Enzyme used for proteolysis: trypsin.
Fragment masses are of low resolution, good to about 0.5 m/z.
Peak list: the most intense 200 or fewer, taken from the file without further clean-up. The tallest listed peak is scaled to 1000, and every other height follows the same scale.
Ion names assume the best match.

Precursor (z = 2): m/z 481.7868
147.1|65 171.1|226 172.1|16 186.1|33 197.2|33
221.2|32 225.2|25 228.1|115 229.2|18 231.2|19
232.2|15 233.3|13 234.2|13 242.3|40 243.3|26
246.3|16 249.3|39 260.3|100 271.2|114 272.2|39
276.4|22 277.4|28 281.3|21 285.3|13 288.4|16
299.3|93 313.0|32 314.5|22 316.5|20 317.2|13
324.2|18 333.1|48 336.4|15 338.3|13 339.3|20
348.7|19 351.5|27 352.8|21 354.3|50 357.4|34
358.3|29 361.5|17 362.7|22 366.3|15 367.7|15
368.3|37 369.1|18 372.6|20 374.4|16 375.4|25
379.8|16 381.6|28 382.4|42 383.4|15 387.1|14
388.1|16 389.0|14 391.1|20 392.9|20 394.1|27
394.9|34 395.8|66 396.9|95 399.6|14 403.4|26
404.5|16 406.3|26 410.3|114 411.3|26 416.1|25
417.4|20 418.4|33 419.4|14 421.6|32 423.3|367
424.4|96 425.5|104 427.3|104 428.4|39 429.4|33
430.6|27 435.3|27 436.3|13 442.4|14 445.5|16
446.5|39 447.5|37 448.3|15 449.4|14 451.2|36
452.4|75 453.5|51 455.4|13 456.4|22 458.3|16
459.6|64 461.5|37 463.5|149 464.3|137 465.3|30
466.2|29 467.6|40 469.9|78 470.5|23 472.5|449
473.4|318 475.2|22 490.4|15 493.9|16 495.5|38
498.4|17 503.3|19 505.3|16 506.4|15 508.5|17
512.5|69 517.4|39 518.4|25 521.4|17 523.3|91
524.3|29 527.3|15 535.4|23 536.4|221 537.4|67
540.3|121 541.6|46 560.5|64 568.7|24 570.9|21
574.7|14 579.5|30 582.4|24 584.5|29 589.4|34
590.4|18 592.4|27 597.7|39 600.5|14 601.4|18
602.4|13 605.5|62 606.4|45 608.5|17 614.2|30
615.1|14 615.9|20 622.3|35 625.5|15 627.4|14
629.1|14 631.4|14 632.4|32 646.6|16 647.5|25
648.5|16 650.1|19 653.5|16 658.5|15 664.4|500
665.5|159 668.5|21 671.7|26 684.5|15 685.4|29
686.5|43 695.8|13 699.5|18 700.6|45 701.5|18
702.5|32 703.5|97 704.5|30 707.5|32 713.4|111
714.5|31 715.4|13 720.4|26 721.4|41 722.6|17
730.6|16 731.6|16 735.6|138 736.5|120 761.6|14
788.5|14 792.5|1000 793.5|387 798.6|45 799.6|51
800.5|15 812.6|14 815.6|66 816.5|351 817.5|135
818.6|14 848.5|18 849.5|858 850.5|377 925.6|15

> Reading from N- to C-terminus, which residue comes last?
Lysine (K)

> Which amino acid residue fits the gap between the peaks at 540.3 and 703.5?
They sit 163.2 apart, and that matches tyrosine (Y) (residue mass 163.1).

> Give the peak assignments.
147.1 = y_1 +K; 260.3 = y_2 +L; 423.3 = y_3 +Y; 536.4 = y_4 +I; 664.4 = y_5 +Q; 735.6 = y_6 +A; 792.5 = y_7 +G; 396.9 = y_7++; 849.5 = y_8 +G; 425.5 = y_8++; 171.1 = b_2 +LG; 228.1 = b_3 +G; 299.3 = b_4 +A; 427.3 = b_5 +Q; 540.3 = b_6 +I; 703.5 = b_7 +Y; 816.5 = b_8 +L; 406.3 = y_3-NH3; 410.3 = b_5-NH3; 523.3 = b_6-NH3; 685.4 = b_7-H2O; 271.2 = a_4; 472.5 = precursor-H2O++; 411.3 = b_5-NH3 M+1; 424.4 = y_3 M+1; 428.4 = b_5 M+1; 524.3 = b_6-NH3 M+1; 537.4 = y_4 M+1; 665.5 = y_5 M+1; 704.5 = b_7 M+1; 793.5 = y_7 M+1; 817.5 = b_8 M+1; 850.5 = y_8 M+1

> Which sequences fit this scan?
LGGAQIYLK (confidence 0.99)

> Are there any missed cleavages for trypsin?
Missed cleavages: none.

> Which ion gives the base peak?
m/z 792.5 is y_7: the last 7 residues (GAQIYLK), charge 1+.

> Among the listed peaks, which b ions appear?
b2, b3, b4, b5, b6, b7 and b8.

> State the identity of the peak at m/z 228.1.
Peak at m/z 228.1, assigned b_3: the first 3 residues (LGG), charge 1+.